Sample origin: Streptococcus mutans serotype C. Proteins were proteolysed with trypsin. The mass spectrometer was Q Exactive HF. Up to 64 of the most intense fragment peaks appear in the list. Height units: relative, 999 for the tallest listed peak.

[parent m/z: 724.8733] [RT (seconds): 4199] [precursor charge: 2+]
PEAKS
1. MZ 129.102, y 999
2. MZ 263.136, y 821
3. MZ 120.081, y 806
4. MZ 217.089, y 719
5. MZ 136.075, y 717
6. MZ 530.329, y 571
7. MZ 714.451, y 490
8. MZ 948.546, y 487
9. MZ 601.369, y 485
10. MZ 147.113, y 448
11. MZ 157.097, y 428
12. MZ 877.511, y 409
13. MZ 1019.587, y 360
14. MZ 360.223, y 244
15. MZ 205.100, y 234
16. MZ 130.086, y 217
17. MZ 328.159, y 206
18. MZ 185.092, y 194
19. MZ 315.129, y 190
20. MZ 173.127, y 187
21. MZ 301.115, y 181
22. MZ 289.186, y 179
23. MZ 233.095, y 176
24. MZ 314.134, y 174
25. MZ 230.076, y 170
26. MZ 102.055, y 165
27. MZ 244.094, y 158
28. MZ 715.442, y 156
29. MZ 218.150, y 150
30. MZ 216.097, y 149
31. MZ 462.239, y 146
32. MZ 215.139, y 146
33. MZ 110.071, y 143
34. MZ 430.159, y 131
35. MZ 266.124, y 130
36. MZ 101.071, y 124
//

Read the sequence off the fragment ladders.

A precursor at m/z 724.8733 with charge 2+ means a neutral mass of 1447.732 Da.

y series, C-terminal end first, starting from the mass of water plus a proton (19.018):
y1 147.113: +128.095 = K
y2 218.150: +71.037 = A
y3 289.186: +71.036 = A
y4 360.223: +71.037 = A
y6 530.329: +170.106 = a mass that would fit A + V, or G + L/I
y7 601.369: +71.040 = A
y8 714.451: +113.082 = L/I
y9 877.511: +163.060 = Y
y10 948.546: +71.035 = A
y11 1019.587: +71.041 = A
From the end of the y ladder to the whole peptide (MH+): 429.15 = a gap of unknown composition

b ladder, read from the N-terminal end, beginning with a proton (1.007):
b? 301.115: +300.108 = a mass that would fit H + Y, or N + W
b? 430.159: +129.044 = E

Combined: <300.108>EAAYLA<170.106>AAAK. These steps give only the mass of each gap. L stands for leucine or isoleucine, which have the same mass.

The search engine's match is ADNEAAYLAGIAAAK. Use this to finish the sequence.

The gap of 300.108 is ADN, calculated 300.107.
The gap of 170.106 is GI, calculated 170.106.
Calculated mass 1447.731 Da; observed 1447.732 Da.

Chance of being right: 99%
Ions assigned:
102.055 → immonium E
129.102 → y1-H2O
130.086 → y1-NH3
136.075 → immonium Y
147.113 → y1
216.097 → internal NE-CO
218.150 → y2
230.076 → internal DN
244.094 → internal NE
289.186 → y3
301.115 → b3
315.129 → internal NEA
360.223 → y4
430.159 → b4
530.329 → y6
601.369 → y7
714.451 → y8
877.511 → y9
948.546 → y10
1019.587 → y11